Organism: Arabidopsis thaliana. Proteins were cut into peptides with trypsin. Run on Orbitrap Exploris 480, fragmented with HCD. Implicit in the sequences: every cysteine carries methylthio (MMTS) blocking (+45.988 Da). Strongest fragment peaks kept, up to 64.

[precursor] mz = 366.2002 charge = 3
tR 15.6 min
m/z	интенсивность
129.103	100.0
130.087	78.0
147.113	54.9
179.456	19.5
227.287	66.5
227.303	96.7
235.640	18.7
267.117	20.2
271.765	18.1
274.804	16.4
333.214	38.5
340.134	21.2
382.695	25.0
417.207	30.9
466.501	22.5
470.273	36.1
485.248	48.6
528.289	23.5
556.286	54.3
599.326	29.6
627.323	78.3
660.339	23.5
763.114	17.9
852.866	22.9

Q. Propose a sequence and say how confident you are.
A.
#1 VRDNAAHSVK (0.99)

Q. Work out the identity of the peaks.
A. y1 +K = 147.113 | y3 +SV = 333.214 | y4 +H = 470.273 | y4²⁺ = 235.640 | b4 = 485.248 | b5 +A = 556.286 | b6 +A = 627.323 | b7²⁺ +H = 382.695 | y1-H2O = 129.103 | y1-NH3 = 130.087 | b8-H2O²⁺ = 417.207 | a5 = 528.289 | a6 = 599.326

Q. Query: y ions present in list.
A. y1, y3 and y4.